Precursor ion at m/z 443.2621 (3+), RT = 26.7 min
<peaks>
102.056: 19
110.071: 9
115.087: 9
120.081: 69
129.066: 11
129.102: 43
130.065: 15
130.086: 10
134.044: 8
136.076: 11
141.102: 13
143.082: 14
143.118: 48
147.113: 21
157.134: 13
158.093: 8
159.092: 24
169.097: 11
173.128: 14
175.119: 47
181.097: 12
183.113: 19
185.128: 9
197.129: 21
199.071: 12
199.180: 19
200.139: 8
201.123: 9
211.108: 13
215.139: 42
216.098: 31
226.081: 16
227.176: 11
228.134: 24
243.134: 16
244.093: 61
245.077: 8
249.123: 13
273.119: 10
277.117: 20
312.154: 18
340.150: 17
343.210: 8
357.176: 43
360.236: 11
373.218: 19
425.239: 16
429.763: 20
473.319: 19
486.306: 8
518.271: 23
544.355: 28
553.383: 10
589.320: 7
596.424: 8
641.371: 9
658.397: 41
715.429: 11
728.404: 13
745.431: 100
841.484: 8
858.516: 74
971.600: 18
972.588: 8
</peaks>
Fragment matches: y(1) +R at 175.119; y(2) +K(+57.02) at 360.236; y(3) +L at 473.319; y(4) +A at 544.355; y(5) +N at 658.397; y(6) +S at 745.431; y(6)++ at 373.218; y(7) +L at 858.516; y(7)++ at 429.763; y(8) +I at 971.600; y(8)++ at 486.306; b(2) +IN at 228.134; b(3) +E at 357.176; y(1)-NH3 at 158.093; y(2)-NH3 at 343.210; y(5)-NH3 at 641.371; y(6)-NH3 at 728.404; y(7)-NH3 at 841.484; b(2)-NH3 at 211.108; b(3)-NH3 at 340.150; a(2) at 200.139; internal-AL-CO at 157.134; internal-LS-CO at 173.128; internal-LS-H2O at 183.113; internal-AL at 185.128; internal-IL-CO at 199.180; internal-LS at 201.123; internal-EI-CO at 215.139; internal-NE-CO at 216.098; internal-NE-H2O at 226.081; internal-IL at 227.176; internal-EI at 243.134; internal-NE at 244.093; internal-SNA at 273.119; Imm-E at 102.056
Call: INEILSNALK(+57.02)R
Match confidence: 0.90
Modifications: carbamidomethylation on K10; Formula: C57H102N18O18; Share of listed intensity explained: 62%; Bond coverage: 9 of 10; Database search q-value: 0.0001; Protein match: Heterogeneous nuclear ribonucleoprotein M (HNRNPM, P52272); Measured neutral mass: 1326.764 Da

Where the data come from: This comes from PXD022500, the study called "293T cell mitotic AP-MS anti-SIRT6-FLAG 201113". Sampled organism(s): Homo sapiens. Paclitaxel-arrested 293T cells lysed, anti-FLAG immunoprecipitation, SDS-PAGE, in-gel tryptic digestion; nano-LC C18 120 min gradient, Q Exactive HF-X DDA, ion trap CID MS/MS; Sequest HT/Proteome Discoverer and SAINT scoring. The sample: strain: HEK293T; material: cells; treatment: paclitaxel (mitotic arrest); time: mitosis; medium: DMEM with 10% fetal bovine serum; extract: anti-FLAG immunoprecipitation, in-gel digest. Protein cleavage by trypsin. Acquired with HCD fragmentation.